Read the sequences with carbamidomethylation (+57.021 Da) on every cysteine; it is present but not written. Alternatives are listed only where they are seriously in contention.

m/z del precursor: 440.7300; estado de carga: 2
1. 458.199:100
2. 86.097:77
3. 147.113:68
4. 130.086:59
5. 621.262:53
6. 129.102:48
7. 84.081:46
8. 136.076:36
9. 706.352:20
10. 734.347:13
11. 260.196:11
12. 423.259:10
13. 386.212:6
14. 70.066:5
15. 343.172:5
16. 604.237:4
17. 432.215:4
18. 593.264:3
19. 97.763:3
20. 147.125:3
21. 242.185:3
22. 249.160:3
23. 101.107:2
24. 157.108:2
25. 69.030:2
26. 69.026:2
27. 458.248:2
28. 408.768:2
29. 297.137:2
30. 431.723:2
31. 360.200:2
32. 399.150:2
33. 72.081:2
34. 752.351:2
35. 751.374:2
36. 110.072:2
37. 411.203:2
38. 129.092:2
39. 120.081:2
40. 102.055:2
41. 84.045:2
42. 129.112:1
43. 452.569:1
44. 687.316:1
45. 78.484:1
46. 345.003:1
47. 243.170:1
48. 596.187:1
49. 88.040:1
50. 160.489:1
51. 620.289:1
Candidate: RGEDYLK, probability 95%
Modified residues: none | Formula: C38H61N11O13 | Monoisotopic mass: 879.4450 Da | Mass error: +0.5 ppm | Backbone bonds with an ion: 4 of 6 | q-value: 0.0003 | Neutral mass: 879.445 Da
Assigned peaks: {"y1": 147.11, "y2": 260.20, "y3": 423.26, "b3": 343.17, "b4": 458.20, "b5": 621.26, "b6": 734.35, "y1-H2O": 129.10, "y1-NH3": 130.09, "y2-H2O": 242.19, "y2-NH3": 243.17, "b5-NH3": 604.24, "a1": 129.11, "a5": 593.26, "a6": 706.35, "p-H2O++": 431.72, "p-NH3++": 432.22, "Imm-E-H2O": 84.05, "Imm-K-NH3": 84.08, "Imm-L/I": 86.10, "Imm-D": 88.04, "Imm-K": 101.11, "Imm-E": 102.06, "Imm-Y": 136.08}

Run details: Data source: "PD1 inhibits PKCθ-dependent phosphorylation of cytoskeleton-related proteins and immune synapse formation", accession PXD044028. Species of origin: Homo sapiens. Recorded for this sample: material: primary CD4 T cells; extract: anti-PKCθ immunoprecipitation. The digesting enzyme was trypsin.